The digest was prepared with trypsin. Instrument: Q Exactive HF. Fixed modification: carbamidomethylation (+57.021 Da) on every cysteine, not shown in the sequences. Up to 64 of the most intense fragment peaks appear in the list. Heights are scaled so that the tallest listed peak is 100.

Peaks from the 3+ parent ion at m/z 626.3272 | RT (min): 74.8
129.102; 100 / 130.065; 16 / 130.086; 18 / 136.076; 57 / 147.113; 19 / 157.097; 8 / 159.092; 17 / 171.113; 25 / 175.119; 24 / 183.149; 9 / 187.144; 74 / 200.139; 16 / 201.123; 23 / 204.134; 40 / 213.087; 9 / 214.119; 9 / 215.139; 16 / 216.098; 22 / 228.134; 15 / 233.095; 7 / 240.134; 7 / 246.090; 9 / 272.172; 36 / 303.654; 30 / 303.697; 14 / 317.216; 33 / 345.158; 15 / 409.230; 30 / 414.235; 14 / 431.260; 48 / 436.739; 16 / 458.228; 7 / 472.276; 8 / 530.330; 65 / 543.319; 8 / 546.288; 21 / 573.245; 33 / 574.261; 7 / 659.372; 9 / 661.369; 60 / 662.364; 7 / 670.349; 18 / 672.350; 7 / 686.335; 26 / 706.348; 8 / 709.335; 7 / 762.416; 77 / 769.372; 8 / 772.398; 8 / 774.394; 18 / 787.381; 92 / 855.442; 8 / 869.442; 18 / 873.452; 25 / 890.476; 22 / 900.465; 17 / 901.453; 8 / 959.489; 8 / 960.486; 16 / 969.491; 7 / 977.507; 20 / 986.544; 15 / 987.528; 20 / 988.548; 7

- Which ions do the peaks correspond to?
  147.11  y1
204.13  y2
317.22  y3
431.26  y4
530.33  y5
661.37  y6
762.42  y7
890.48  y8
977.51  y9
215.14  b2
472.28  b4
543.32  b5
672.35  b6
787.38  b7
900.47  b8
129.10  y1-H2O
130.09  y1-NH3
414.24  y4-NH3
873.45  y8-NH3
436.74  y8-H2O^2+
959.49  y9-H2O
960.49  y9-NH3
769.37  b7-H2O
969.49  b9-H2O
187.14  a2
171.11  internal LG
200.14  internal NL-CO
201.12  internal LS
214.12  internal VN
216.10  internal SQ
228.13  internal NL
233.10  internal TM
345.16  internal MVN

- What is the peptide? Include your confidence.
  TLKEAEDLSQTMVNLGK
Estimated confidence: confident, 99%

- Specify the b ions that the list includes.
  b2, b4, b5, b6, b7 and b8.